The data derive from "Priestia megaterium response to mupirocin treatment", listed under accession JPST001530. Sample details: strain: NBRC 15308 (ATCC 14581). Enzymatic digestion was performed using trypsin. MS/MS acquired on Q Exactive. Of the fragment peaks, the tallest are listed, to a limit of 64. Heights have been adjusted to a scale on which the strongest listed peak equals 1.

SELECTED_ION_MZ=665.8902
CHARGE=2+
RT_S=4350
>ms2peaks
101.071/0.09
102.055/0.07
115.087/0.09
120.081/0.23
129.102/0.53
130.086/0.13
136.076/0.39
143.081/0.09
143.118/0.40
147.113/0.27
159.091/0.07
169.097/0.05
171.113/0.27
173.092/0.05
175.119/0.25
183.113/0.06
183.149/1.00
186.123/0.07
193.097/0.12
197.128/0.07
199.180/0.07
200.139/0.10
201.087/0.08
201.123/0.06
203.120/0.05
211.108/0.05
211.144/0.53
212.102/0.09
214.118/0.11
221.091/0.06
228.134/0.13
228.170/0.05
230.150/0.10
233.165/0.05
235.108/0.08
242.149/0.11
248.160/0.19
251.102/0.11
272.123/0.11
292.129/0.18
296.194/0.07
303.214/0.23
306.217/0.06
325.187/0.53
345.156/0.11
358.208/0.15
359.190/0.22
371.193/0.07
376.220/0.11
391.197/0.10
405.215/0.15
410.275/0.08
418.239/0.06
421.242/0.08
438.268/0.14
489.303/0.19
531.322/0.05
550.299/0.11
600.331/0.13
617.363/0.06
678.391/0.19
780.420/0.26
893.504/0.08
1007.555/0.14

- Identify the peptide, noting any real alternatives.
  * LPLNLYQIQTK - 0.99

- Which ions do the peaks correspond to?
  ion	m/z
imm(Q)	101.071
y1-H2O	129.102
y1-NH3	130.086
imm(Y)	136.076
y1	147.113
a2	183.149
internal LN-CO	200.139
b2	211.144
internal LN	228.134
y2-H2O	230.150
y2	248.160
internal YQ	292.129
b3-H2O	306.217
internal PLN	325.187
y3-H2O	358.208
y3-NH3	359.190
y3	376.220
internal NLY	391.197
internal LYQ	405.215
a4	410.275
b4-NH3	421.242
b4	438.268
y4	489.303
y5-NH3	600.331
y5	617.363
y6	780.420
y7	893.504
y8	1007.555
Further peaks fit a co-eluting peptide: VAAEVKDFNVEDFIDRK/3 at m/z 665.68, with b2 171.113, b3 242.149, y2 303.214, b4 371.193, y3 418.239, y4 531.322, y5 678.391